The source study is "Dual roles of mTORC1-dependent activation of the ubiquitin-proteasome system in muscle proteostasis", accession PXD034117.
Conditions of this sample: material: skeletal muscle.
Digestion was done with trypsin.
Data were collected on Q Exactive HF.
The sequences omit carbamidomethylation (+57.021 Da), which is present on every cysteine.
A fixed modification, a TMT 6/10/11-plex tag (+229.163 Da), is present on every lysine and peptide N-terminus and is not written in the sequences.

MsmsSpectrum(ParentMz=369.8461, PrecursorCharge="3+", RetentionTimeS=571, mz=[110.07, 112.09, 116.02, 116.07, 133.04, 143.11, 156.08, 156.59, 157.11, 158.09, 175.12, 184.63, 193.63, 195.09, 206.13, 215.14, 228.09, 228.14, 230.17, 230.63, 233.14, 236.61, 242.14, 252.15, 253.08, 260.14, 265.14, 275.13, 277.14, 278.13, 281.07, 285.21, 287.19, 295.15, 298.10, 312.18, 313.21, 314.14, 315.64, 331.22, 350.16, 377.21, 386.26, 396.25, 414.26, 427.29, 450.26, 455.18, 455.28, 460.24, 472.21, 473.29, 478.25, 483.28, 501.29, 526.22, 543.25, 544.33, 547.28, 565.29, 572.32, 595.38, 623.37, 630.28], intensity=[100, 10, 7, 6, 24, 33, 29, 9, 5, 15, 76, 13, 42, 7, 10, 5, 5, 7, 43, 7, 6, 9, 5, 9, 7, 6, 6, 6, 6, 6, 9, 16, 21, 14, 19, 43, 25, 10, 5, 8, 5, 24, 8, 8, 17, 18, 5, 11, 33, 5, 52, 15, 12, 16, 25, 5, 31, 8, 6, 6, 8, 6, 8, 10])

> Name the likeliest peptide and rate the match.
M[+15.9949]TSACHR
Conf.: 99%

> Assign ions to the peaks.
{"y1": 175.12, "y2": 312.18, "y2++": 156.59, "y3": 472.21, "y3++": 236.61, "y4": 543.25, "y5": 630.28, "y5++": 315.64, "b1": 377.21, "b2": 478.25, "b3": 565.29, "y1-H2O": 157.11, "y1-NH3": 158.09, "y2-NH3": 295.15, "y3-NH3": 455.18, "y3-NH3++": 228.09, "y4-NH3": 526.22, "b2-CH4SO": 414.26, "b2-H2O": 460.24, "b3-CH4SO": 501.29, "b3-H2O": 547.28, "b4-CH4SO": 572.32, "a2": 450.26, "internal CH": 298.10, "H immonium": 110.07, "R-NH3 immonium": 112.09, "C(cam) immonium": 133.04, "whole tag": 230.17}